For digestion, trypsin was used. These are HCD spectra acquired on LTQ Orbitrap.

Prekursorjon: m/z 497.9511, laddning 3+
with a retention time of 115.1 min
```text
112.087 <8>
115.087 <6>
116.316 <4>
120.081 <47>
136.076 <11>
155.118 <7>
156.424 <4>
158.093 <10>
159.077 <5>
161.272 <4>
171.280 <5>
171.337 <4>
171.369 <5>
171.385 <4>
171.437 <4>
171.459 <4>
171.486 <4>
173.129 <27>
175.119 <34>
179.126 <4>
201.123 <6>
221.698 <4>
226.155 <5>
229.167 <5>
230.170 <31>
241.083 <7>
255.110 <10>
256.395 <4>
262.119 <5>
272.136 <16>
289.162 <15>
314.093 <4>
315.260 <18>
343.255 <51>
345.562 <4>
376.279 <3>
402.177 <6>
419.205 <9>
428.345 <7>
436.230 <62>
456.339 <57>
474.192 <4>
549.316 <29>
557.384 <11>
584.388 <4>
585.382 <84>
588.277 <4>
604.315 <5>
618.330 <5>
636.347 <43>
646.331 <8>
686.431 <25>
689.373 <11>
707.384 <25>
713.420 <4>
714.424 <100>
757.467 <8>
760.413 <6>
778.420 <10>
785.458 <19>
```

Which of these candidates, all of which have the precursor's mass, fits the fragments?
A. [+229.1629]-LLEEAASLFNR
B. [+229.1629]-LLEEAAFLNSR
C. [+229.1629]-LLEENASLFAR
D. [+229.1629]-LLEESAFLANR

Final answer: A, [+229.1629]-LLEEAASLFNR. Number of matched b and y ions: 12 for A, 9 for B, 6 for C and 7 for D.

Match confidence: near certain
Matched peaks:
b4 714.424
b3 585.382
y3 436.230
b2 456.339
b1 343.255
immonium F 120.081
y5 636.347
y1 175.119
cleaved tag 230.170
y4 549.316
int SL-28 173.129
y6 707.384
a4 686.431
b5 785.458
a1 315.260
y2-17 272.136
y2 289.162
y6-18 689.373
a3 557.384
y7 778.420
y1-17 158.093
y3-17 419.205
a5 757.467
immonium R-17 112.087
a2 428.345
y7-18 760.413
int SL 201.123
int FN 262.119
int AS 159.077